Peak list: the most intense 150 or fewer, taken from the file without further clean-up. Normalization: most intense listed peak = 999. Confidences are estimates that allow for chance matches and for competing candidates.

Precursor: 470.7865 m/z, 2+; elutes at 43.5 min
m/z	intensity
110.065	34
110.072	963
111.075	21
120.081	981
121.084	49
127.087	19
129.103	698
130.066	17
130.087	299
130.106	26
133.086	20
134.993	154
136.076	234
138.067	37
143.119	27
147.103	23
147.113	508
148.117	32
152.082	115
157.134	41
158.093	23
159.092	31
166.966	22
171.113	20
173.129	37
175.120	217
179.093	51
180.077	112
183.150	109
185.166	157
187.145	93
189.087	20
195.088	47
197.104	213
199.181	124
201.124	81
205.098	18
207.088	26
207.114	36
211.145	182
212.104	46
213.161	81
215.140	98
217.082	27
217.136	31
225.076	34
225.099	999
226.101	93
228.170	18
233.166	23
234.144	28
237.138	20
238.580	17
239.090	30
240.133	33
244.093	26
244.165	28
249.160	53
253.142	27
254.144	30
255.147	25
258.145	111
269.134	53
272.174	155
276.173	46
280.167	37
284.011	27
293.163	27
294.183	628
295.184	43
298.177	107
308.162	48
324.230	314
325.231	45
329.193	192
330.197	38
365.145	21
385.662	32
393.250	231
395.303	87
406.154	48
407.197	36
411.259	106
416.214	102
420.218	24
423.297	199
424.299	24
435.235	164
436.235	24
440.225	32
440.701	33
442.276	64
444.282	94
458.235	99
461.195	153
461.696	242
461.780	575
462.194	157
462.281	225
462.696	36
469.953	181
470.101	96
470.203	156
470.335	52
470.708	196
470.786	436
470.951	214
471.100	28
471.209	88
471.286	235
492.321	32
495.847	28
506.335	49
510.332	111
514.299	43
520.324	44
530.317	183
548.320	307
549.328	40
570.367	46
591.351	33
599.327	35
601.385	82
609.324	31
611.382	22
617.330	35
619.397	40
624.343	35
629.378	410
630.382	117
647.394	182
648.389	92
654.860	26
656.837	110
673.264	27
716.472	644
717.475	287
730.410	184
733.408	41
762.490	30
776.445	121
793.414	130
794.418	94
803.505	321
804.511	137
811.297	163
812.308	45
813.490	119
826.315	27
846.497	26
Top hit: HSPLLVFK
Probability correct: 99%
Runners-up: none
Modified residues: none
Calculated mass: 939.5542 Da
Precursor error: +4.5 ppm
Share of listed intensity explained: 61%
Cleavages seen: 6 of 7
Species: Homo sapiens
Precursor neutral mass: 939.558 Da
Marked peaks:
110.072: imm. H
111.075: imm. H isotope
120.081: imm. F
121.084: imm. F isotope
129.103: y1-H2O+
130.087: y1-NH3+
130.106: y1-H2O+ isotope
147.113: y1+
148.117: y1+ isotope
183.150: int. PL-CO
185.166: int. LV-CO
197.104: a2+
207.088: b2-H2O+
211.145: int. PL
213.161: int. LV
225.099: b2+
226.101: b2+ isotope
276.173: y2-H2O+
280.167: int. SPL-H2O
294.183: y2+
295.184: y2+ isotope
298.177: int. SPL
324.230: int. PLL
325.231: int. PLL isotope
393.250: y3+
411.259: int. SPLL
423.297: int. PLLV
424.299: int. PLLV isotope
435.235: b4+
436.235: b4+ isotope
461.780: p-H2O++
462.281: p-H2O++ isotope
470.786: p++
506.335: y4+
520.324: a5+
548.320: b5+
549.328: b5+ isotope
570.367: int. PLLVF
619.397: a6+
629.378: b6-H2O+
630.382: b6-H2O+ isotope
647.394: b6+
716.472: y6+
717.475: y6+ isotope
776.445: b7-H2O+
803.505: y7+
804.511: y7+ isotope

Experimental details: Species of origin: Homo sapiens. Note that fragmentation was by HCD.